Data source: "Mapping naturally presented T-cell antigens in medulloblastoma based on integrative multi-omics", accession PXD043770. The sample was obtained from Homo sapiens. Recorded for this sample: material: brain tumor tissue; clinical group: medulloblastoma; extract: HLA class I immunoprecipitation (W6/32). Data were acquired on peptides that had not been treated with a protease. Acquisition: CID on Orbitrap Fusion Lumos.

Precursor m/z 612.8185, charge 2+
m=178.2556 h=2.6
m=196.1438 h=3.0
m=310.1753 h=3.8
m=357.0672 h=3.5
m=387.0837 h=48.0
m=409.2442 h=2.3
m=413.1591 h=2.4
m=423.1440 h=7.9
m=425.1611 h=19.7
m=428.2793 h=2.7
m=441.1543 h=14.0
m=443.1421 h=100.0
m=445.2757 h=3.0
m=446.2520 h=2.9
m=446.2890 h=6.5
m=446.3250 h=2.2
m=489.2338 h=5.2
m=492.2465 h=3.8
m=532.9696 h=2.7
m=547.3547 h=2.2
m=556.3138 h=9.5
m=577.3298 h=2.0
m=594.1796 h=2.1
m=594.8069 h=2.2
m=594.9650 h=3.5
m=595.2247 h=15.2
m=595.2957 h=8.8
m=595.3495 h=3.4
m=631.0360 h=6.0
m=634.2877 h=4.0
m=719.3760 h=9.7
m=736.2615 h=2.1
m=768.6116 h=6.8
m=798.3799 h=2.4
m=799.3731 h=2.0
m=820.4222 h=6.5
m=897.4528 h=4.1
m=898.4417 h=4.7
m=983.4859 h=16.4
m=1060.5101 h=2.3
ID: QIYTYFVYK (0.99)
PTMs: none
Chemical formula: C62H85N11O15
Calculated monoisotopic mass: 1223.6227 Da
Error: -0.2 ppm
Matched intensity: 20%
Bond coverage: 6 of 8
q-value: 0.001
Protein match: Translocation protein SEC63 homolog (SEC63, Q9UGP8)
Order not shown by the fragments: Q1-I2, Y8-K9
Peak labels:
m=178.2556 h=2.6 none
m=196.1438 h=3.0 none
m=310.1753 h=3.8 y2+
m=357.0672 h=3.5 none
m=387.0837 h=48.0 none
m=409.2442 h=2.3 y3+
m=413.1591 h=2.4 none
m=423.1440 h=7.9 none
m=425.1611 h=19.7 none
m=428.2793 h=2.7 none
m=441.1543 h=14.0 none
m=443.1421 h=100.0 none
m=445.2757 h=3.0 none
m=446.2520 h=2.9 none
m=446.2890 h=6.5 none
m=446.3250 h=2.2 none
m=489.2338 h=5.2 b4-NH3+
m=492.2465 h=3.8 y7++
m=532.9696 h=2.7 none
m=547.3547 h=2.2 none
m=556.3138 h=9.5 y4+
m=577.3298 h=2.0 none
m=594.1796 h=2.1 none
m=594.8069 h=2.2 none
m=594.9650 h=3.5 none
m=595.2247 h=15.2 none
m=595.2957 h=8.8 none
m=595.3495 h=3.4 none
m=631.0360 h=6.0 none
m=634.2877 h=4.0 none
m=719.3760 h=9.7 y5+
m=736.2615 h=2.1 none
m=768.6116 h=6.8 none
m=798.3799 h=2.4 b6-H2O+
m=799.3731 h=2.0 none
m=820.4222 h=6.5 y6+
m=897.4528 h=4.1 b7-H2O+
m=898.4417 h=4.7 b7-NH3+
m=983.4859 h=16.4 y7+
m=1060.5101 h=2.3 b8-H2O+